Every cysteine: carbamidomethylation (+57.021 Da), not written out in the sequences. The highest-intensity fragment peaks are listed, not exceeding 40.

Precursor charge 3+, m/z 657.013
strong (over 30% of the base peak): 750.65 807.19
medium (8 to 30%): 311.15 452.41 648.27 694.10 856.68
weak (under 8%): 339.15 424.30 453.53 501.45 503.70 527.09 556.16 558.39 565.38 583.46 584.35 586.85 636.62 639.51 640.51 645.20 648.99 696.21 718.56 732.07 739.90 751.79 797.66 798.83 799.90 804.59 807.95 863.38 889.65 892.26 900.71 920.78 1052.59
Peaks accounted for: y10^2 558.39; y11^2 586.85; y12^2 636.62; y13^2 694.10; y14^2 750.65; y15^2 807.19; y16^2 856.68; y17^2 892.26; y18^2 920.78; b6 583.46; b4-H2O 339.15; b5-H2O 452.41; b5-H2O isotope 453.53
Possible identities:
1. EGAVIIDVGNTPDENGKLK - 99%
Mods: none
Theoretical neutral mass: 1968.0164 Da
Matched intensity: 72%
Cleavages seen: 9 of 18
Protein match: Bifunctional protein FolD (folD, A6QFS2)
Protein's organism: Staphylococcus aureus
Neutral mass: 1968.017 Da
Residues the ladder does not order: N10-K19

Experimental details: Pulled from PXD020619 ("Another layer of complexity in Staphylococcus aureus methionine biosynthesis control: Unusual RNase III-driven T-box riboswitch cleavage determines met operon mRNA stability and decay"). The specimen is from Staphylococcus aureus subsp. aureus str. Newman. Conditions of this sample: strain: Newman; material: cells; medium: chemically defined medium without methionine; treatment: methionine addition after methionine deprivation; dose: 10 mM methionine. Protein cleavage by trypsin. Fragment tolerance: 0.5 m/z.